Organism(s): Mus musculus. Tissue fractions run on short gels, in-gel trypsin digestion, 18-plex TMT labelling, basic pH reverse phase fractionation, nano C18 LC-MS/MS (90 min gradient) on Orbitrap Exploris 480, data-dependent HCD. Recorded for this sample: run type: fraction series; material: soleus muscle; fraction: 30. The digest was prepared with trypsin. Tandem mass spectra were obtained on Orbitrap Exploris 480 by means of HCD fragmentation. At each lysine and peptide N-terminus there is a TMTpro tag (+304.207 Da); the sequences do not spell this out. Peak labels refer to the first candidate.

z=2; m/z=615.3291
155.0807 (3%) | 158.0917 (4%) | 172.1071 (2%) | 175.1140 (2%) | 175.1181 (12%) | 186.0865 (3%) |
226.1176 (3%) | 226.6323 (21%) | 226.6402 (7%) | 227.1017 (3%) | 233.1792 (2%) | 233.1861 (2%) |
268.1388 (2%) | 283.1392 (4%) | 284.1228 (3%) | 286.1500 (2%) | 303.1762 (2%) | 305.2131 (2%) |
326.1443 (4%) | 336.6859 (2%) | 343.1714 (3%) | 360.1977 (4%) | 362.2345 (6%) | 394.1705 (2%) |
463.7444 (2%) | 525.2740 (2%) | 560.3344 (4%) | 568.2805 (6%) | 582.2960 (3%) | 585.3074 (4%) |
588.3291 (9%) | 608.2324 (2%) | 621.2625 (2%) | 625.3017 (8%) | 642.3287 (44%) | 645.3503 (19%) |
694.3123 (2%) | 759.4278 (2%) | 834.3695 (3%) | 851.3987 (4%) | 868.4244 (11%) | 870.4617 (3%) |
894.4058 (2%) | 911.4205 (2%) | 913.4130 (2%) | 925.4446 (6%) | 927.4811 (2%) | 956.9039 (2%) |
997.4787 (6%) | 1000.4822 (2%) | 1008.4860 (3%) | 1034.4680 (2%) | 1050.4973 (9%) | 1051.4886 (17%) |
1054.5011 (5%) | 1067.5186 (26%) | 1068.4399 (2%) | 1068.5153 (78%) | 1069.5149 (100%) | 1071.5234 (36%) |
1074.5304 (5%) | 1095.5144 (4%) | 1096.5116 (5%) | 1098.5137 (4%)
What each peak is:
175.1181	y1+
303.1762	y2+
360.1977	y3+
585.3074	y5+
642.3287	y6+
868.4244	y8+
362.2345	b1+
588.3291	b3+
645.3503	b4+
870.4617	b6+
927.4811	b7+
158.0917	y1-NH3+
286.1500	y2-NH3+
343.1714	y3-NH3+
568.2805	y5-NH3+
625.3017	y6-NH3+
851.3987	y8-NH3+
560.3344	a3+
283.1392	internal-GPQ
284.1228	internal-PEG
305.2131	intact tag
Leading candidate: GPEGPQGQR
P(correct): 0.99
Next best: none
Mods: only the fixed ones
Calculated mass: 1228.6485 Da
Intensity explained: 29%
Bond coverage: 6 of 8
From protein: Collagen alpha-2(V) chain (Col5a2, Q3U962)
Taxon: Mus musculus
Precursor neutral mass: 1228.644 Da